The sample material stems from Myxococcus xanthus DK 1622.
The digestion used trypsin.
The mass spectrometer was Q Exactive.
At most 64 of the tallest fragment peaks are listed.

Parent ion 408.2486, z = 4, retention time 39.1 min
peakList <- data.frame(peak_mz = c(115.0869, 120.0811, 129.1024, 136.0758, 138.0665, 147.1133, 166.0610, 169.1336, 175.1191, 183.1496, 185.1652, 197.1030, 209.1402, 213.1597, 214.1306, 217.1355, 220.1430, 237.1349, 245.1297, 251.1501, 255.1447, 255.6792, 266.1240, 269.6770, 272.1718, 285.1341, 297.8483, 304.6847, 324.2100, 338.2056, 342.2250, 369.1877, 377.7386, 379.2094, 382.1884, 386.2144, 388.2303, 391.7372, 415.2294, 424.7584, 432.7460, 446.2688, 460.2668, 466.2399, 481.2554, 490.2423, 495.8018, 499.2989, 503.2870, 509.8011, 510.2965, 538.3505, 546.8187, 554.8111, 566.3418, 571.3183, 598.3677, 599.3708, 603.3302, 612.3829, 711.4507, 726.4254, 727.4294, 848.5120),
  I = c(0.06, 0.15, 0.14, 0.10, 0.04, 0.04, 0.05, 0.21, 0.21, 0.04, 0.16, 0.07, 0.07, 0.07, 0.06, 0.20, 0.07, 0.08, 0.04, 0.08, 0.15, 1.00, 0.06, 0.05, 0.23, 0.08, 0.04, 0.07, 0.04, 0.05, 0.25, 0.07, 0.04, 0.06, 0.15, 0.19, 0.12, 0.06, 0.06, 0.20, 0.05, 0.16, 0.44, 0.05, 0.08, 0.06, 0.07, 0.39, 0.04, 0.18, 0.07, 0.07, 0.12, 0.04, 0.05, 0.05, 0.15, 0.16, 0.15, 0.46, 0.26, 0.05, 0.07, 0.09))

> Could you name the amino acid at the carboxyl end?
R, that is, arginine.

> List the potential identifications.
GRKPVPFHVLINPR (confidence 0.99)

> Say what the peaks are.
120.0811 (imm(F)) | 175.1191 (y1) | 185.1652 (internal VL-CO) | 197.1030 (b2-NH3) | 209.1402 (internal HV-CO) | 213.1597 (internal VL) | 214.1306 (b2) | 217.1355 (internal PF-CO) | 220.1430 (b4++) | 237.1349 (internal HV) | 245.1297 (internal PF) | 255.1447 (y2-NH3) | 269.6770 (b5++) | 272.1718 (y2) | 285.1341 (internal FH) | 342.2250 (b3) | 369.1877 (y3-NH3) | 382.1884 (internal PFH) | 386.2144 (y3) | 391.7372 (b7++) | 424.7584 (y7++) | 460.2668 (b8++) | 481.2554 (internal VPFH) | 499.2989 (y4) | 509.8011 (b9++) | 538.3505 (b5) | 546.8187 (y9++) | 566.3418 (b10++) | 612.3829 (y5) | 711.4507 (y6) | 848.5120 (y7)

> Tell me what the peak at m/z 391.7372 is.
The ion b7++ gives the peak at m/z 391.7372; it corresponds to the first 7 residues (GRKPVPF), charge 2+.